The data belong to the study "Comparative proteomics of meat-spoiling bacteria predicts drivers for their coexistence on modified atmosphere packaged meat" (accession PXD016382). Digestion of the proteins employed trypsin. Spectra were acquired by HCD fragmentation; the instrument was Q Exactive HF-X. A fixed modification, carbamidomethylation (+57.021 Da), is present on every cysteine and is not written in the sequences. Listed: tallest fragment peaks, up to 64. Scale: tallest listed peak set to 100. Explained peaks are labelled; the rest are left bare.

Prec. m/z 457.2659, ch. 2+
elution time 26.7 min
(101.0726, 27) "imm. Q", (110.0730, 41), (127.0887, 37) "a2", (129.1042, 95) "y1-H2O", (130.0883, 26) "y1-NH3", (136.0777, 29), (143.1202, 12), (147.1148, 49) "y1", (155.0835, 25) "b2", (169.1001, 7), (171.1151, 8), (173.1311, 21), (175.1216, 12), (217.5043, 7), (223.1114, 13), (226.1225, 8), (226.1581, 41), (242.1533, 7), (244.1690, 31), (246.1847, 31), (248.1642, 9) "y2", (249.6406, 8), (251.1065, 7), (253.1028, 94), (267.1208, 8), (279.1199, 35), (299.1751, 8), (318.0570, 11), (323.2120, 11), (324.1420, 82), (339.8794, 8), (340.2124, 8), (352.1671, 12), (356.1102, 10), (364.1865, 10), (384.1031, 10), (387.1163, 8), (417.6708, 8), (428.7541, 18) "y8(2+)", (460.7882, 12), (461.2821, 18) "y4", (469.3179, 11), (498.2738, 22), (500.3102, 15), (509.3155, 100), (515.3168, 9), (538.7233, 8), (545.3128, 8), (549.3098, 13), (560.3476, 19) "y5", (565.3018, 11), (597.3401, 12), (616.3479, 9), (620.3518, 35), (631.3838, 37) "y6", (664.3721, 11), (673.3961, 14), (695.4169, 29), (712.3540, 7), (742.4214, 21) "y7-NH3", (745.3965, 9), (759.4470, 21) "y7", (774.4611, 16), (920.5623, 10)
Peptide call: GPQAVNVTK (0.99)
Mods: none
Molecular formula: C39H68N12O13
Monoisotopic mass: 912.5029 Da
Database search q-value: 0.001
Order not shown by the fragments: N6-V7